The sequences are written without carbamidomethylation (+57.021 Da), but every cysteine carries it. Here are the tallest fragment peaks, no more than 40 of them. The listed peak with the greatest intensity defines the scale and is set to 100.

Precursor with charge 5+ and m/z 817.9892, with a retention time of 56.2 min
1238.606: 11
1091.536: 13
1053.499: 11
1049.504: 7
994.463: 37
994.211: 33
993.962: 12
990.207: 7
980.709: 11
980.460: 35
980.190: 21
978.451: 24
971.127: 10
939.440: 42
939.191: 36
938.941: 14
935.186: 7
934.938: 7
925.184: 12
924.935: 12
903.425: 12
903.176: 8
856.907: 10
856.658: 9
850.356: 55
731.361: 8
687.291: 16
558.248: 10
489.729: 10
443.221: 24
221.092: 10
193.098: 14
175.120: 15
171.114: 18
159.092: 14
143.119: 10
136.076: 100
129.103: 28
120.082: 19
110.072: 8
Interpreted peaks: 110.072 (imm. H), 120.082 (imm. F), 136.076 (imm. Y), 143.119 (a2), 159.092 (imm. W), 171.114 (b2), 175.120 (y1), 193.098 (GY-CO internal), 221.092 (GY internal), 443.221 (y3), 489.729 (y7++), 558.248 (y4), 687.291 (y5), 850.356 (y6), 978.451 (y7), 1049.504 (y24+++), 1091.536 (y8), 1238.606 (y9)
Rank 1: LGYGSWFEHVQEFWEHRMDSNVLFLKYEDMHR (0.90)
Modified residues: none
Chemical formula: C188H261N49O51S2
Theoretical neutral mass: 4084.8777 Da
Share of listed intensity explained: 50%
Species: Homo sapiens
Precursor neutral mass: 4084.910 Da
Order not shown by the fragments: L1-G2, Y3-E8, H9-L23, M30-H31

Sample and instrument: Source species: Homo sapiens. Enzymatic digestion was performed using trypsin. Spectra were acquired by HCD fragmentation.